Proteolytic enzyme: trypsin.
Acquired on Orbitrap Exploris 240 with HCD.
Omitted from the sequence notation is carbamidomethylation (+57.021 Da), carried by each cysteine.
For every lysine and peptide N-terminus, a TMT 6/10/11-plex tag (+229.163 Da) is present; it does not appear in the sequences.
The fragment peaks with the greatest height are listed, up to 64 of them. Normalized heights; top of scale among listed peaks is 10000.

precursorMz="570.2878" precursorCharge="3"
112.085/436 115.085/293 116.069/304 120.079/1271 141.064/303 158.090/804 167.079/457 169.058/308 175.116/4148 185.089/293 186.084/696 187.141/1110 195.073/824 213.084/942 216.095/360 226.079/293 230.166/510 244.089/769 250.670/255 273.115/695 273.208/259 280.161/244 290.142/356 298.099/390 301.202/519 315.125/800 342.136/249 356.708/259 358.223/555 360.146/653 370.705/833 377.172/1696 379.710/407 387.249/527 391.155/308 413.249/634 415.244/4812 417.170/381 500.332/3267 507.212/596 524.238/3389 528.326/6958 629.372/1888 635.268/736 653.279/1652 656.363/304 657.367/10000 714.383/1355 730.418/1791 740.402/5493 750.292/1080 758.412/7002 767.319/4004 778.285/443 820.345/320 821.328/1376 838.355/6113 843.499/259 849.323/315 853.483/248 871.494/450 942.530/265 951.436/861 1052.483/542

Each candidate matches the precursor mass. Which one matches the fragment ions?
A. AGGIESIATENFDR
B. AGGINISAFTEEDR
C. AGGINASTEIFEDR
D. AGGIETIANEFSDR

Candidate D, AGGIETIANEFSDR.

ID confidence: 0.99
Labelled peaks:
112.085,Imm-R-NH3
120.079,Imm-F
158.090,y(1)-NH3
175.116,y(1)
186.084,int AN
216.095,int NE-CO
226.079,int NE-H2O
230.166,tag ion
244.089,int NE
273.115,y(2)-NH3
273.208,a(1)
290.142,y(2)
301.202,b(1)
315.125,int ANE
358.223,b(2)
360.146,y(3)-NH3
377.172,y(3)
387.249,a(3)
391.155,int NEF
415.244,b(3)
500.332,a(4)
507.212,y(4)-NH3
524.238,y(4)
528.326,b(4)
629.372,a(5)
635.268,y(5)-H2O
653.279,y(5)
657.367,b(5)
730.418,a(6)
740.402,b(6)-H2O
750.292,y(6)-NH3
758.412,b(6)
767.319,y(6)
820.345,y(7)-H2O
821.328,y(7)-NH3
838.355,y(7)
843.499,a(7)
853.483,b(7)-H2O
871.494,b(7)
942.530,b(8)
951.436,y(8)
1052.483,y(9)